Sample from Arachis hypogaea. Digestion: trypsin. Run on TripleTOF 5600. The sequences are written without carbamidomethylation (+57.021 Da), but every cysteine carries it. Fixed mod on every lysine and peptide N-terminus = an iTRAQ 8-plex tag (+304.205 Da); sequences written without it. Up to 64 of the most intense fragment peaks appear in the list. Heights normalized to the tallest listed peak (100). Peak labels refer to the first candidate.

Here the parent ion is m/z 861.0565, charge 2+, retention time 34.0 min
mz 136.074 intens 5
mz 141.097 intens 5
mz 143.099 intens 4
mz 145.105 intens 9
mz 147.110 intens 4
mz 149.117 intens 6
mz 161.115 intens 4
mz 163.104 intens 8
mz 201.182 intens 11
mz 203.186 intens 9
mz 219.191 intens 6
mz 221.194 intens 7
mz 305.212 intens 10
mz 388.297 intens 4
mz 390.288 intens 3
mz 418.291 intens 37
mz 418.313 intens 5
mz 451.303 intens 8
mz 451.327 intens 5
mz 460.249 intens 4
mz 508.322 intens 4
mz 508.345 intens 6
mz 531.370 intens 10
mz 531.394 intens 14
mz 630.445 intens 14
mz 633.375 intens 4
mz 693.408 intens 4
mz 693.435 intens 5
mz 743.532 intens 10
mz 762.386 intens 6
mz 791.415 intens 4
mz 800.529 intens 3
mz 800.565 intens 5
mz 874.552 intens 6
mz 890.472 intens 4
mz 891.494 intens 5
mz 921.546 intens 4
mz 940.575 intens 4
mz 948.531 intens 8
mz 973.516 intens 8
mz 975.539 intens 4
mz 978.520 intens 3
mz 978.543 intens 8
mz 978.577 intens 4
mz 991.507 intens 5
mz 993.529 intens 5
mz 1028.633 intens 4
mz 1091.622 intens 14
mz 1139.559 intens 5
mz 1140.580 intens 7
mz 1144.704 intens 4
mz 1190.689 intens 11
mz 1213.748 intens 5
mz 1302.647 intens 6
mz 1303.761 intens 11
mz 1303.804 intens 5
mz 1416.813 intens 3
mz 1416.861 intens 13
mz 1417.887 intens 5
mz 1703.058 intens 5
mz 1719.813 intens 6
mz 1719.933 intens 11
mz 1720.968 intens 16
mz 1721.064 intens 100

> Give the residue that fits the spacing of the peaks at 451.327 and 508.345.
The step is 57.018; glycine (G) has residue mass 57.021 and matches it.

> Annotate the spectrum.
[(451.327, "y1"), (508.345, "y2"), (693.408, "y4"), (921.546, "y6"), (978.543, "y7"), (1091.622, "y8"), (1190.689, "y9"), (1303.804, "y10"), (418.291, "b1"), (630.445, "b3"), (743.532, "b4"), (800.565, "b5"), (1213.748, "b9"), (791.415, "y5-NH3"), (1721.064, "precursor"), (305.212, "whole tag")]

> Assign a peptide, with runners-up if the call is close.
ILVLGLDNAGK (99%)